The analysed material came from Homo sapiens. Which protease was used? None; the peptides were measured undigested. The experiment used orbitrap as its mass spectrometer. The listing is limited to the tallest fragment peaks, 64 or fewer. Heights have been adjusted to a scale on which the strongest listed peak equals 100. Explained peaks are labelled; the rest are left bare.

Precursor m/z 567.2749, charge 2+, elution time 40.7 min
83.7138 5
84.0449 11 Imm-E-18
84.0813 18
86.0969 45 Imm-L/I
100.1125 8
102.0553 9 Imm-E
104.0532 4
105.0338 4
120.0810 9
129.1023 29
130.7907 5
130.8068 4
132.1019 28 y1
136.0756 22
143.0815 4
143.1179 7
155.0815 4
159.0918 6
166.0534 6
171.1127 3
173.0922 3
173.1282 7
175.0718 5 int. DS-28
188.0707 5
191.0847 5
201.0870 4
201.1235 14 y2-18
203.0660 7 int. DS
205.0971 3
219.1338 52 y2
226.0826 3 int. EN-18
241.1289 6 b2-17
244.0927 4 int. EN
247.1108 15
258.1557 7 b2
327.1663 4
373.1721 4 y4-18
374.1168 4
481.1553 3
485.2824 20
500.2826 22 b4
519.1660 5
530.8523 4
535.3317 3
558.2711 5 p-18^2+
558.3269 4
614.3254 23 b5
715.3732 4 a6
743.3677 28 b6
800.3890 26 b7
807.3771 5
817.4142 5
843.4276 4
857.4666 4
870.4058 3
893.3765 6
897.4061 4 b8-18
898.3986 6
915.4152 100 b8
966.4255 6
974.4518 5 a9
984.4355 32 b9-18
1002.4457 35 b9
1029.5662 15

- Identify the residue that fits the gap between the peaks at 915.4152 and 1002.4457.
  Here the gap is 87.0305, a match for serine (S) with its residue mass of 87.0320.

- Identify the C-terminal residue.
  L/I, that is, leucine or isoleucine.

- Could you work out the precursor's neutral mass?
  The expression (m/z − 1.00728) × 2 evaluates to 1132.535 Da.

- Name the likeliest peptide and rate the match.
  1. TRLENEGDSL: high

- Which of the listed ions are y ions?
  y1 and y2.